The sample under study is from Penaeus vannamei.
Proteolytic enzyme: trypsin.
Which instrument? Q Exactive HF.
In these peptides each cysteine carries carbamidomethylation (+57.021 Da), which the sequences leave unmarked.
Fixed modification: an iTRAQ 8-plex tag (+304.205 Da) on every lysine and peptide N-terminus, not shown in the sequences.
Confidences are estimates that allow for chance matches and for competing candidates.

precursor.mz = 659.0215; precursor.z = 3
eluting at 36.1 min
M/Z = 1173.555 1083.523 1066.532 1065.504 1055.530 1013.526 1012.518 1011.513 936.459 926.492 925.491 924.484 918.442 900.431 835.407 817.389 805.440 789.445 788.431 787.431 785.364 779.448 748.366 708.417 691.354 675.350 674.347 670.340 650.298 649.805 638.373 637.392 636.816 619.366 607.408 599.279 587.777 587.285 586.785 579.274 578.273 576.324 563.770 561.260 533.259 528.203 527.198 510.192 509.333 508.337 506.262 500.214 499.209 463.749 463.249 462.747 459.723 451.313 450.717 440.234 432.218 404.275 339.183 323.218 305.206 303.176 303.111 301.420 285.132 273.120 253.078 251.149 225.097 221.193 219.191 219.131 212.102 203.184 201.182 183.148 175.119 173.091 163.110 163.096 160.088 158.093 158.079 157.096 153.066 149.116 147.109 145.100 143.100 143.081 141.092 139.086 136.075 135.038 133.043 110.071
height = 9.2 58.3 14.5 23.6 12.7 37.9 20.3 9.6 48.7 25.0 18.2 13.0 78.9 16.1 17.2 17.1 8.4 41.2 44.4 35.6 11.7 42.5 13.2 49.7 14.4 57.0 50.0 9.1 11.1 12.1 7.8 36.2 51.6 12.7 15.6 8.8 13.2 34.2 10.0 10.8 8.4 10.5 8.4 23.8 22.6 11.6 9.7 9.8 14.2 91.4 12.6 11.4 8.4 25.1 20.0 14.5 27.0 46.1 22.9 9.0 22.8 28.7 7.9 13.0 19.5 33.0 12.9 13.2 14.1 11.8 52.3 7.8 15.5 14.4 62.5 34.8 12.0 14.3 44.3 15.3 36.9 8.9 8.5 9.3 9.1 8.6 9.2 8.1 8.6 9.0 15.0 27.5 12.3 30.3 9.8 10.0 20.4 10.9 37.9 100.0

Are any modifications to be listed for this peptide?
No, nothing to report.

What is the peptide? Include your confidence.
- VGDDGSTFIAAEGK (prob. 99%)

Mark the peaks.
ion	m/z
y1+	451.313
y2+	508.337
y3+	637.392
y4+	708.417
y5+	779.448
b1+	404.275
b3+	576.324
b4+	691.354
b5+	748.366
b6+	835.407
b7+	936.459
b8+	1083.523
y3-H2O+	619.366
b6-H2O+	817.389
b7-H2O+	918.442
b8-H2O+	1065.504
a8+	1055.530

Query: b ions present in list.
b1, b3, b4, b5, b6, b7 and b8.